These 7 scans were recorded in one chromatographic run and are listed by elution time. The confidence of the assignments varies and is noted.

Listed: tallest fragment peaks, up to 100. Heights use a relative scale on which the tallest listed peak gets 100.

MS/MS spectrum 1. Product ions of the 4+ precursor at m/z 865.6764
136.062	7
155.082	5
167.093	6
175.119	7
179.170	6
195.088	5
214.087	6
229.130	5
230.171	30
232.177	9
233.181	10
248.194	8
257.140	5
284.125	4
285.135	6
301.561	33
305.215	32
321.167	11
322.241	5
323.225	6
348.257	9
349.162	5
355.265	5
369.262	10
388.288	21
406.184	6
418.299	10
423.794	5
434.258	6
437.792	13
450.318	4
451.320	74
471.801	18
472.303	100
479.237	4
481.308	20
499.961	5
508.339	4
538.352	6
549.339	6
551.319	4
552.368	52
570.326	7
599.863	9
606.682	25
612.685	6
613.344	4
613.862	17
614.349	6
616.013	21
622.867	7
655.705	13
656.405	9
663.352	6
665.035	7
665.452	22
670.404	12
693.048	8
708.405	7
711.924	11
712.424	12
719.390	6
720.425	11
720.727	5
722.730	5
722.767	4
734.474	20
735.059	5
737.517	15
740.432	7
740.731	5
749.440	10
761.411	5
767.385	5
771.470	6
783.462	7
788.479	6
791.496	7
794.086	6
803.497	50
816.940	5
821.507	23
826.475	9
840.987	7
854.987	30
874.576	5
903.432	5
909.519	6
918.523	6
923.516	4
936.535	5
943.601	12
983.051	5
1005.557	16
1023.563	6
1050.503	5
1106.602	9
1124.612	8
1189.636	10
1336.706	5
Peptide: (+304.21)-K(+304.21)HS(+79.97)PGEITGPGGHFM(+15.99)TSDSS(+79.97)LTK(+304.21)
Posterior probability: 0.90
Also possible: (+304.21)-K(+304.21)HS(+79.97)PGEITGPGGHFM(+15.99)TSDS(+79.97)SLTK(+304.21) 0.05
Positional isomers that this scan does not fully resolve.
Elemental formula: C125[13C]21H236N32[15N]6O51P2S
Theoretical neutral mass: 3458.6764 Da
Neutral mass: 3458.676 Da
Residues the ladder does not order: S3-I7, T8-S20
Peak identities (best match): y1 451.320, y2 552.368, y3 665.452, b1 737.517, b1^2 369.262, b2 874.576, b2^2 437.792, b7^2 719.390, y4-H3PO4 734.474, y5-H3PO4 821.507, y6-H3PO4 936.535, y8-H3PO4 1124.612, b3-H3PO4 943.601, b3-H2O 1023.563, b3-H3PO4^2 472.303, b5-H3PO4^2 549.339, b6-H3PO4^2 613.862, b7-H3PO4^2 670.404, b9-H3PO4^2 749.440, b11-H3PO4^2 826.475, b12-H3PO4^2 854.987, b13-H3PO4^2 923.516, PGE internal 284.125, PGGH internal 349.162, intact tag 305.215

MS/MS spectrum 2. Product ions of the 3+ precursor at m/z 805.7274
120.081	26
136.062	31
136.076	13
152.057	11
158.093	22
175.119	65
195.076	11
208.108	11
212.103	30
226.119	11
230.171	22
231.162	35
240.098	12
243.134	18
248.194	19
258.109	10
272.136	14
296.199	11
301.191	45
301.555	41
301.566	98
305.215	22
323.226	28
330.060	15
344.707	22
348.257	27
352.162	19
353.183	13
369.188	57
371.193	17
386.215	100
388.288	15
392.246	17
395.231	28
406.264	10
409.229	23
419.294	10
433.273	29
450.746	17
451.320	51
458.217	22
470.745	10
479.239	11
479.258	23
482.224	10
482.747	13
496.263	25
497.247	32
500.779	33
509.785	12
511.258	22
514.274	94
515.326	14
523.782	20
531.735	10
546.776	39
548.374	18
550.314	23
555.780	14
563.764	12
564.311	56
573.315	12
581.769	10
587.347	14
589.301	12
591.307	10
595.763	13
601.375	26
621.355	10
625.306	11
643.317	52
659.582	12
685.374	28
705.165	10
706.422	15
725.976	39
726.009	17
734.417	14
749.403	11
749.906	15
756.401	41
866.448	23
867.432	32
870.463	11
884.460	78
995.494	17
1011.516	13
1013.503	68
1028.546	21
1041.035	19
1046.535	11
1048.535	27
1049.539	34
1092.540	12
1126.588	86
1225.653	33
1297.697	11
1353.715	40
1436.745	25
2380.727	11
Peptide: (+304.21)-RAS(+79.97)SEM(+15.99)GAVLEQLEQPNR
Posterior probability: 0.95
Elemental formula: C90[13C]7H165N28[15N]2O37PS
Theoretical neutral mass: 2414.1586 Da
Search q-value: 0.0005
Neutral mass: 2414.160 Da
Residues the ladder does not order: A2-E5, G7-A8, P16-N17
Peak identities: y1 175.119, y3 386.215, y4 514.274, y5 643.317, y6 756.401, y7 884.460, y8 1013.503, y9 1126.588, y10 1225.653, y12 1353.715, b1^2 231.162, b5^2 458.217, b6^2 531.735, b8^2 595.763, y1-NH3 158.093, y2-NH3 272.136, y3-NH3 369.188, y4-H2O 496.263, y4-NH3 497.247, y5-H2O 625.306, y7-H2O 866.448, y7-NH3 867.432, y8-H2O 995.494, y13-CH4SO 1436.745, b2-NH3 515.326, b3-H3PO4 601.375, b3-H3PO4^2 301.191, b4-H3PO4^2 344.707, b5-H3PO4^2 409.229, b6-H3PO4^2 482.747, b7-H3PO4^2 511.258, b8-H3PO4 1092.540, b8-H3PO4^2 546.776, PN internal 212.103, QP internal 226.119, EQ-H2O internal 240.098, LE internal 243.134, EQ internal 258.109, LEQ-H2O internal 353.183, LEQ internal 371.193, intact tag 305.215

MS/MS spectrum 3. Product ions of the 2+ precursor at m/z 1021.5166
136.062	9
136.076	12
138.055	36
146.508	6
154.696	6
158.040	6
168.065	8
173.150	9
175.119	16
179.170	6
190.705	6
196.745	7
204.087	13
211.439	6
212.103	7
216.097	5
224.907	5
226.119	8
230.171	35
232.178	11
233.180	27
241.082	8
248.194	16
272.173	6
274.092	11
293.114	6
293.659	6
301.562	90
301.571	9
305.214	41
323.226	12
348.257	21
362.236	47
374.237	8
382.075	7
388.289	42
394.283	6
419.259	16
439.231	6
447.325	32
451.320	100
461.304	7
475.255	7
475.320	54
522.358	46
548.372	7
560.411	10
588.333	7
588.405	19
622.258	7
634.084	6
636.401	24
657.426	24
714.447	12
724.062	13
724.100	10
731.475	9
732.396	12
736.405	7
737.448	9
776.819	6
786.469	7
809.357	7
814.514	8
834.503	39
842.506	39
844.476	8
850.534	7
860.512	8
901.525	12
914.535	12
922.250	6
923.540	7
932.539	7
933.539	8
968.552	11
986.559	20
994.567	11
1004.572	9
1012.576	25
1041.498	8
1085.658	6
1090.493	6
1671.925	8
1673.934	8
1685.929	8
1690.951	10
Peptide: (+304.21)-GLLS(+79.97)GQTS(+79.97)PTNAK(+304.21)
Posterior probability: 0.90
Also possible: (+304.21)-GLLS(+79.97)GQT(+79.97)SPTNAK(+304.21) 0.05
Positional isomers that this scan does not fully resolve.
Elemental formula: C69[13C]14H144N18[15N]4O32P2
Theoretical neutral mass: 2041.0143 Da
Neutral mass: 2041.019 Da
Residues the ladder does not order: S4-S8
Peak identities (best match): y1 451.320, y2 522.358, y3 636.401, y4 737.448, y5 834.503, b1 362.236, b2 475.320, b3 588.405, y7-H3PO4 1004.572, b4-H3PO4 657.426, b5-H3PO4 714.447, b6-H3PO4 842.506, a2 447.325, a3 560.411, intact tag 305.214

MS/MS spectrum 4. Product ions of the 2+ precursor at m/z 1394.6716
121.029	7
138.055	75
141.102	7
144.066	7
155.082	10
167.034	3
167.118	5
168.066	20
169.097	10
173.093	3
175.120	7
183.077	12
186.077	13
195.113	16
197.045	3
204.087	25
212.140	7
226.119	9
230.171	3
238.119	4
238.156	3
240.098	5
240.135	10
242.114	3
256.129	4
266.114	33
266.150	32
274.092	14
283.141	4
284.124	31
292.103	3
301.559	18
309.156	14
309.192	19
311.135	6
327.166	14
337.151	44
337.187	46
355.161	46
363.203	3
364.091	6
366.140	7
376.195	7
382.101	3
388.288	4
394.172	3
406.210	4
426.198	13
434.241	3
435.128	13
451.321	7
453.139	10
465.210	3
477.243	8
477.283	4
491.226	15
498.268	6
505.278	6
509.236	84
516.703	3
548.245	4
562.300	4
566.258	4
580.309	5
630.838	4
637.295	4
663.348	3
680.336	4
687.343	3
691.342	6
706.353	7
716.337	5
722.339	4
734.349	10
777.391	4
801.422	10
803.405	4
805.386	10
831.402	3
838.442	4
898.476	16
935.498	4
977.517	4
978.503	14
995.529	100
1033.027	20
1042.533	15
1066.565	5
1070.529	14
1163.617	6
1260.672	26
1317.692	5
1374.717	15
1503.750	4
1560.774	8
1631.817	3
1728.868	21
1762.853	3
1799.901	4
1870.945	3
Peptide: (+42.01)-S(+79.97)ATAATVPPAAPAGEGGPPAPPPNLTSNR
Posterior probability: 0.99
Elemental formula: C117H187N34O43P
Theoretical neutral mass: 2787.3229 Da
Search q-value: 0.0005
Neutral mass: 2787.329 Da
Residues the ladder does not order: S1-T3, A5-V7, P23-L25, S27-N28
Peak identities: y1 175.120, y3 376.195, y4 477.243, y7 801.422, y8 898.476, y9 995.529, y10 1066.565, y11 1163.617, y12 1260.672, y13 1317.692, y14 1374.717, y15 1503.750, y16 1560.774, y17 1631.817, y18 1728.868, y19 1799.901, y20 1870.945, y22^2 1033.027, b3 382.101, b4 453.139, y6-NH3 687.343, y9-H2O 977.517, y9-NH3 978.503, b2-H3PO4 183.077, b3-H3PO4 284.124, b3-H2O 364.091, b4-H3PO4 355.161, b4-H2O 435.128, b5-H3PO4 426.198, PAG internal 226.119, PAA internal 240.135, PPA internal 266.150, PPN internal 309.156, PPAA internal 337.187, PPAP internal 363.203, PPPN internal 406.210, PPAAP internal 434.241, PPAAPA internal 505.278

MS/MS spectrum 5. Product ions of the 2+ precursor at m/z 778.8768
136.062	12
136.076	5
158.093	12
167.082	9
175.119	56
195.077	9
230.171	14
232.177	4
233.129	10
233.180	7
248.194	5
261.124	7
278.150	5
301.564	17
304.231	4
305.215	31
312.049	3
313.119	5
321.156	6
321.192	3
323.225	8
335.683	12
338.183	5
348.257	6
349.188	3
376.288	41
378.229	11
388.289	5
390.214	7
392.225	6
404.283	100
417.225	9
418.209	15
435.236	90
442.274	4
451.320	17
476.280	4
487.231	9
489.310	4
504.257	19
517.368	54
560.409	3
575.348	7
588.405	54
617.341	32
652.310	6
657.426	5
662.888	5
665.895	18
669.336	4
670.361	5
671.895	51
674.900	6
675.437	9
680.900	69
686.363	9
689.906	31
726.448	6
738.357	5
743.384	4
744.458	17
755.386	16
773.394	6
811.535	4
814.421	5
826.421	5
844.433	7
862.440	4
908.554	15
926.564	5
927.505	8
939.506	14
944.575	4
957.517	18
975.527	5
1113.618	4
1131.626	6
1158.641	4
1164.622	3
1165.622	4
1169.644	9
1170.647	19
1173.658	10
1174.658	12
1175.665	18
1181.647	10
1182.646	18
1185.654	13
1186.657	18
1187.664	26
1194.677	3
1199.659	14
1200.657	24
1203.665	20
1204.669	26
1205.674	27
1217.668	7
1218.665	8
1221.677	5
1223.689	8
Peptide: (+304.21)-VLASS(+79.97)LS(+79.97)PYR
Posterior probability: 0.95
Elemental formula: C57[13C]7H108N14[15N]2O24P2
Theoretical neutral mass: 1555.7373 Da
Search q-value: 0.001
Neutral mass: 1555.739 Da
Residues the ladder does not order: S5-S7
Peak identities: y1 175.119, y2 338.183, y3 435.236, b1 404.283, b2 517.368, b3 588.405, b4 675.437, y1-NH3 158.093, y2-NH3 321.156, y3-H2O 417.225, y3-NH3 418.209, y4-H3PO4 504.257, y5-H3PO4 617.341, b4-H2O 657.426, b5-H3PO4 744.458, a1 376.288, a3 560.409, immonium Y 136.076, intact tag 305.215

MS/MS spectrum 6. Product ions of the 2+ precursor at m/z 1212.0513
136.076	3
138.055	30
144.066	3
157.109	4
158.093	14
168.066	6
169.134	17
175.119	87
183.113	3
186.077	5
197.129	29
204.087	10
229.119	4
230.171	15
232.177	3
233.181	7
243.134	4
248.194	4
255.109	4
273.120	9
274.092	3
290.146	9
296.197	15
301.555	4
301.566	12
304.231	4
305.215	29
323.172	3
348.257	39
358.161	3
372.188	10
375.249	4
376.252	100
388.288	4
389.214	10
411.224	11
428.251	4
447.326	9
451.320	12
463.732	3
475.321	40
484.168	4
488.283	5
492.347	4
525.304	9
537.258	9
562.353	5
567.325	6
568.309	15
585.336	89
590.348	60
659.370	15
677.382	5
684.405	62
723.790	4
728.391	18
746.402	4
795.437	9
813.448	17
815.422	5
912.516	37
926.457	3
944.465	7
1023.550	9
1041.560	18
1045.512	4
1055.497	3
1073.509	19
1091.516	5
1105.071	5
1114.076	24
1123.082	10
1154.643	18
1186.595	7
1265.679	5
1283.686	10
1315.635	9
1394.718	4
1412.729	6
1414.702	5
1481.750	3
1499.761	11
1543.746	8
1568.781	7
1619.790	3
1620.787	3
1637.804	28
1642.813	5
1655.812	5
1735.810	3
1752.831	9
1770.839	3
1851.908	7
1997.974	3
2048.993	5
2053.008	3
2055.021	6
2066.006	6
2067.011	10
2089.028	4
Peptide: (+304.21)-AVDS(+79.97)SS(+79.97)EEIEVEVPVVDR
Posterior probability: 0.45
Also possible: (+304.21)-AVDSS(+79.97)S(+79.97)EEIEVEVPVVDR 0.40; (+304.21)-AVDS(+79.97)S(+79.97)SEEIEVEVPVVDR 0.15
Positional isomers that this scan does not fully resolve.
Neutral mass: 2422.088 Da
Peak identities (best match): y1 175.119, y2 290.146, y3 389.214, y4 488.283, y5 585.336, y6 684.405, y7 813.448, y8 912.516, y9 1041.560, y10 1154.643, y11 1283.686, y12 1412.729, b1 376.252, b2 475.321, b3 590.348, y1-H2O 157.109, y1-NH3 158.093, y2-NH3 273.120, y3-NH3 372.188, y5-H2O 567.325, y5-NH3 568.309, y7-H2O 795.437, y9-H2O 1023.550, y11-H2O 1265.679, y12-H2O 1394.718, y13-H3PO4 1481.750, y14-H3PO4 1568.781, b4-H3PO4 659.370, b5-H3PO4 746.402, a1 348.257, a2 447.326, a3 562.353, VP-CO internal 169.134, VP internal 197.129, EV internal 229.119, EI internal 243.134, VPV internal 296.197, EVE internal 358.161, PVVD internal 411.224, intact tag 305.215

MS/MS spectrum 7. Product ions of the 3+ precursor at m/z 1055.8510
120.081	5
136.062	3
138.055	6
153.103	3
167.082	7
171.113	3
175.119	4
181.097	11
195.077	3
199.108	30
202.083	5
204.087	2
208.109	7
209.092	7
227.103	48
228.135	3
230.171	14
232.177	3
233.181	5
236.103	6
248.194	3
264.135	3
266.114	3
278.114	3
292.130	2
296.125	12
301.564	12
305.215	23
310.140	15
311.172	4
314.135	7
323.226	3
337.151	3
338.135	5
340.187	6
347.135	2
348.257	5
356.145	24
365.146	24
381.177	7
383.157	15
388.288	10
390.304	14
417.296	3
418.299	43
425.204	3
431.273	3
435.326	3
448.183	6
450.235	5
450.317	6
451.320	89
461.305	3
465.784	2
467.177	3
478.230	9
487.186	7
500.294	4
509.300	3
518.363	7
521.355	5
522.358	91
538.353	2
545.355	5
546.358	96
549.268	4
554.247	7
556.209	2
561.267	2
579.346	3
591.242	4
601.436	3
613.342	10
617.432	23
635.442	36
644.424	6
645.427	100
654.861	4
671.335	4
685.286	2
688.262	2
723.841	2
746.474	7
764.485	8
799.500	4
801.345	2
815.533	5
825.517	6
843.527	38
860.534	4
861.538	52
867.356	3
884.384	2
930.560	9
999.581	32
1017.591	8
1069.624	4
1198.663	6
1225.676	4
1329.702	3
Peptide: (+304.21)-LQVPTPEEMSNLT(+79.97)PESS(+79.97)PELAK(+304.21)
Posterior probability: 0.80
Also possible: (+304.21)-LQVPTPEEMS(+79.97)NLTPESS(+79.97)PELAK(+304.21) 0.15
Positional isomers that this scan does not fully resolve.
Neutral mass: 3164.531 Da
Peak identities (best match): y1 451.320, y2 522.358, y3 635.442, y4 764.485, y5 861.538, y5^2 431.273, y9^2 671.335, b1 418.299, b2 546.358, b3 645.427, b5 843.527, b7 1069.624, b8 1198.663, b9 1329.702, y4-H2O 746.474, y6-H3PO4 930.560, y6-H3PO4^2 465.784, y7-H3PO4 1017.591, y7-H3PO4^2 509.300, b5-H2O 825.517, a1 390.304, a2 518.363, a3 617.432, a5 815.533, PT-CO internal 171.113, PT-H2O internal 181.097, PT internal 199.108, SN internal 202.083, PE-H2O internal 209.092, PE internal 227.103, QV internal 228.135, PES-H2O internal 296.125, PES internal 314.135, PEE-H2O internal 338.135, PEL internal 340.187, PEE internal 356.145, PTPE internal 425.204, PEEM internal 487.186, PTPEE internal 554.247, PTPEEM internal 685.286, PEEMSN internal 688.262, intact tag 305.215

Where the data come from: Organism: Mus musculus. The sample: material: brain. The digest was prepared with trypsin. How were the spectra acquired? On Q Exactive HF, using HCD.